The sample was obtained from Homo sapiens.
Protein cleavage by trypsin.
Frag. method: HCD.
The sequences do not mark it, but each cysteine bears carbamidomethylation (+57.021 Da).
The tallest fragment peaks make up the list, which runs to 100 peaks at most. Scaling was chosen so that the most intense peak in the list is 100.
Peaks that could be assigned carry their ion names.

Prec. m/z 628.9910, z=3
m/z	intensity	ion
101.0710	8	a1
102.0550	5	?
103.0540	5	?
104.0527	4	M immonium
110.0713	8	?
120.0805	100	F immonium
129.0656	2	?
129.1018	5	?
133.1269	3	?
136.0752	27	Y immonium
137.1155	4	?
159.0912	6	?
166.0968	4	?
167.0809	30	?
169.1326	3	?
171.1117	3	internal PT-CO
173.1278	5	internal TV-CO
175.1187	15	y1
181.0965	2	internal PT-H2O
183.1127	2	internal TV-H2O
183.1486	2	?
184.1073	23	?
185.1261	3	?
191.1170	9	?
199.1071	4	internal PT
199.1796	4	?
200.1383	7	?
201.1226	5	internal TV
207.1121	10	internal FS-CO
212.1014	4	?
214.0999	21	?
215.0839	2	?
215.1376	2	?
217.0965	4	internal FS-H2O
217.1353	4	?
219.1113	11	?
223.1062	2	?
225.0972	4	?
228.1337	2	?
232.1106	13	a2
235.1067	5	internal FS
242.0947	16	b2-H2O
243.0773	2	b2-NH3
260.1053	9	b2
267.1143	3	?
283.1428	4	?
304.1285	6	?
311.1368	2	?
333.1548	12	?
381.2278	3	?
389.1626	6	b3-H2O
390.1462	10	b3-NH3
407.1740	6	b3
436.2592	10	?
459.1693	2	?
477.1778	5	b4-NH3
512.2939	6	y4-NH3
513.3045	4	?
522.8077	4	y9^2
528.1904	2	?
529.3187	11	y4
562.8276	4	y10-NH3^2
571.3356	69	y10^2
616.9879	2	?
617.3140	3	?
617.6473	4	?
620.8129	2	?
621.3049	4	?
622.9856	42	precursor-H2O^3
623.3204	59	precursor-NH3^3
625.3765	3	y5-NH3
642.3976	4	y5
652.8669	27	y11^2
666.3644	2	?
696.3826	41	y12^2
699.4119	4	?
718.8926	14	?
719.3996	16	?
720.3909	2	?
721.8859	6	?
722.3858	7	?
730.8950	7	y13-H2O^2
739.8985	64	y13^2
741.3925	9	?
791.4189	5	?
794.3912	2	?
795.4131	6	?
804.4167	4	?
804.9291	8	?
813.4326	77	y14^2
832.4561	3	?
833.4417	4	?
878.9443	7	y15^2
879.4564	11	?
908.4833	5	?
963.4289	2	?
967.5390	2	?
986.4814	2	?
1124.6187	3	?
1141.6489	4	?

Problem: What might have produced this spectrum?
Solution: QMFSSYPTTTVLPTRR
Confidence: 99%
Other possibilities: none